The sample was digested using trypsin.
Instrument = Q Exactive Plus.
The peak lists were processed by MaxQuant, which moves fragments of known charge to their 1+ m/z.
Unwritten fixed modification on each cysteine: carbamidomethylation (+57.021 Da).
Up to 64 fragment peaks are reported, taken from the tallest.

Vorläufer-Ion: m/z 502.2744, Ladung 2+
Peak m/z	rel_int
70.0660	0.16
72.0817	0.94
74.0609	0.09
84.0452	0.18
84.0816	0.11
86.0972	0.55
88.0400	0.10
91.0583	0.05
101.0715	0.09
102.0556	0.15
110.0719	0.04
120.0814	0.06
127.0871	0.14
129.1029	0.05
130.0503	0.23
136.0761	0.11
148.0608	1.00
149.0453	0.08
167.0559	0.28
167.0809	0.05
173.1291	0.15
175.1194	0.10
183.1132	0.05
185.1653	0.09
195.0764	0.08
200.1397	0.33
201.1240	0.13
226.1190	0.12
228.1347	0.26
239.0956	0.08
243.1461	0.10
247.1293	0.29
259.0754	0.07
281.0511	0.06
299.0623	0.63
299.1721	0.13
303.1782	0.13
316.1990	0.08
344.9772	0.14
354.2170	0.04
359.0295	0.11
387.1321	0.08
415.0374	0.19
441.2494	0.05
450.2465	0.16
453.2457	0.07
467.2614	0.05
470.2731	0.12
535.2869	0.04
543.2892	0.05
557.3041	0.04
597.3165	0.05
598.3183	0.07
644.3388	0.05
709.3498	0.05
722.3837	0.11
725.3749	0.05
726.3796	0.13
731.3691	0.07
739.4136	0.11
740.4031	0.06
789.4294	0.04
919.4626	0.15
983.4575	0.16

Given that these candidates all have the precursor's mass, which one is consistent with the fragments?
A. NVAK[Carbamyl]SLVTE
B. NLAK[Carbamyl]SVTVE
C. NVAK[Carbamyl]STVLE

B
Ion types: b and y; matched: 2 for A, 6 for B and 3 for C.

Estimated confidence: very likely, 90%
Ions assigned: 148.0608 y1+, 72.0817 Imm-V, 86.0972 Imm-L/I, 200.1397 a2+, 247.1293 y2+, 228.1347 b2+, 130.0503 y1-H2O+, 84.0452 Imm-E-H2O, 102.0556 Imm-E, 173.1291 internal VT-CO, 201.1240 internal VT, 299.1721 b3+, 470.2731 b4+, 739.4136 b7-H2O+, 243.1461 internal AK[Carbamyl], 74.0609 Imm-T, 453.2457 b4-NH3+, 183.1132 internal VT-H2O, 557.3041 b5+